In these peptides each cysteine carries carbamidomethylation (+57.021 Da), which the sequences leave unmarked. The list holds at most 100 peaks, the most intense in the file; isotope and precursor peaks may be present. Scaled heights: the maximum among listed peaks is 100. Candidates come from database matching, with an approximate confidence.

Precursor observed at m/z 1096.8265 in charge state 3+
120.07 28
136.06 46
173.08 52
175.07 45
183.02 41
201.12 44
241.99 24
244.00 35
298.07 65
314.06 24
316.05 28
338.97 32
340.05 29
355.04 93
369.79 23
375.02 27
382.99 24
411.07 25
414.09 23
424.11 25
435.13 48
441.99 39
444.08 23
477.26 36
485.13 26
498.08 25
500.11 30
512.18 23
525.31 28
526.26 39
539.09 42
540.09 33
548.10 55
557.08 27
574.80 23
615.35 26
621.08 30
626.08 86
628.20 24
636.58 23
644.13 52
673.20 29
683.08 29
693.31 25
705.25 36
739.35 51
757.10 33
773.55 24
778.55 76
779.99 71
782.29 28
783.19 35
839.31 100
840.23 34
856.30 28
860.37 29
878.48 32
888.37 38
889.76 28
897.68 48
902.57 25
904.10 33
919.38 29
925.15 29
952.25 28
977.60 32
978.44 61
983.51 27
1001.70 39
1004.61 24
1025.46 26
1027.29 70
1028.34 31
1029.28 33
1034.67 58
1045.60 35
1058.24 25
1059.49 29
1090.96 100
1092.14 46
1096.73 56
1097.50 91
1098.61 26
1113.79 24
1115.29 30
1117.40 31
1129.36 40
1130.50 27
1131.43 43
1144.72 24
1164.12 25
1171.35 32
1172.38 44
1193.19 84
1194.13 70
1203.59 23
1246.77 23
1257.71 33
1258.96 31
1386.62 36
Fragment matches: y1 at 175.07, y3 at 435.13, y4 at 548.10, y6 at 782.29, y7 at 839.31, y9 at 1027.29, y11 at 1171.35, y14 at 1386.62, y18++ at 897.68, y20++ at 1034.67, y23++ at 1193.19, y24++ at 1257.71, b2 at 201.12, b3 at 316.05, b9 at 904.10, b16++ at 860.37, b21++ at 1059.49, b23++ at 1131.43, y20-H2O++ at 1025.46, b6-H2O at 557.08, a2 at 173.08, b18++ or y8-H2O at 952.25, F immonium at 120.07, y7 13C at 840.23, y9 13C at 1028.34
Peptide: EADGSDSLEGFILCHSIAGGTGSGMGSFIMER (confidence 99%)
Modifications: only the fixed ones | Elemental formula: C137H214N38O50S3 | Mass error: +1.3 ppm | Matched intensity: 28% | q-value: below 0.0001 | Neutral mass: 3287.458 Da

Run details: Species in the dataset: Drosophila melanogaster and Homo sapiens. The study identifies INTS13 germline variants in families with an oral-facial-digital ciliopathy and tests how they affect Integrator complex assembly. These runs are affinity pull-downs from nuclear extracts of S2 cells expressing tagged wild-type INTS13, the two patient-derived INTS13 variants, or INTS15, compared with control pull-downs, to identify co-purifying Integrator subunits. Conditions of this sample: strain: S2. Protease used: trypsin. Instrument for these spectra: Orbitrap Fusion. Fragment m/z values are accurate only to about 0.5.